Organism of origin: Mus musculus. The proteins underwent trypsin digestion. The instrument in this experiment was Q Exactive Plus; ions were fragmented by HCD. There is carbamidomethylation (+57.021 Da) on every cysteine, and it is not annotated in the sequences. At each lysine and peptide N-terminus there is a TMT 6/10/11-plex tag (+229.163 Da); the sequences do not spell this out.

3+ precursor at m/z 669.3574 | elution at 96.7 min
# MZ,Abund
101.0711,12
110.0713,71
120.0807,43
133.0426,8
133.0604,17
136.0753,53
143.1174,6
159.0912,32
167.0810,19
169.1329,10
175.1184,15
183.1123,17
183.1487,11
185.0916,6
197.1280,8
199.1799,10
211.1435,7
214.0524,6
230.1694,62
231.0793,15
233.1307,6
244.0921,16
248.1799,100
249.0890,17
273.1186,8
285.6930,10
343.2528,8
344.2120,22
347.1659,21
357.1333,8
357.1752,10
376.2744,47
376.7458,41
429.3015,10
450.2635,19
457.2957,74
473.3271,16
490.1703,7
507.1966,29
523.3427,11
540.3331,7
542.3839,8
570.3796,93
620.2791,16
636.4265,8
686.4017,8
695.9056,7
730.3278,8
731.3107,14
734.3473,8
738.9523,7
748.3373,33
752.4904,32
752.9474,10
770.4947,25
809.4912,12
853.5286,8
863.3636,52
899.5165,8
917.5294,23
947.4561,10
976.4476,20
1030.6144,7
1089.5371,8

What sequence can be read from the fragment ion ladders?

Precursor record: m/z 669.3574 | charge 3+ | neutral mass 2005.050 Da.

The y-ion series, read from the C-terminus, with a start of 19.018 (water plus a proton):
y(n) 347.1659: +328.1481 = a gap that this step does not resolve
y(n) 507.1966: +160.0307 = C(+57.02)
y(n) 620.2791: +113.0825 = L/I
y(n) 748.3373: +128.0582 = Q
y(n) 863.3636: +115.0263 = D
y(n) 976.4476: +113.0840 = L/I
y(n) 1089.5371: +113.0895 = L/I
How far from the last y ion to MH+? 916.52 = a gap that this step does not resolve

From a start of one proton (1.007), the b ions read from the N-terminal end:
b1 344.2120: +343.2047 = N with the terminal +229.16
b2 457.2957: +113.0837 = L/I
b3 570.3796: +113.0839 = L/I
b5 770.4947: +200.1151 = possibly L/I + S, or T + V
b6 917.5294: +147.0347 = M(+15.99)
b7 1030.6144: +113.0850 = L/I

Sequence with mass gaps: NLL{200.1151}M(+15.99)LLDQLC{328.1481}. Read L as L or I.

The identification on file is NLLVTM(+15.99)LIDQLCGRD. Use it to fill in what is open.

The gap of 200.1151 is VT, calculated 200.116.
The gap of 328.1481 is GRD, calculated 328.150.
Total: 2005.054 Da calculated, 2005.050 Da from the precursor.

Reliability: confident, 99%
Labelled peaks: 101.07 is imm Q | 133.04 is imm C(cam) | 230.17 is intact tag | 273.12 is y2-NH3 | 344.21 is b1 | 347.17 is y3 | 357.18 is int(IDQ) | 429.30 is a2 | 457.30 is b2 | 490.17 is y4-NH3 | 507.20 is y4 | 542.38 is a3 | 570.38 is b3 | 620.28 is y5 | 730.33 is y6-H2O | 731.31 is y6-NH3 | 748.34 is y6 | 752.49 is b5-H2O | 770.49 is b5 | 853.53 is b6-CH4SO | 863.36 is y7 | 899.52 is b6-H2O | 917.53 is b6 | 976.45 is y8 | 1030.61 is b7 | 1089.54 is y9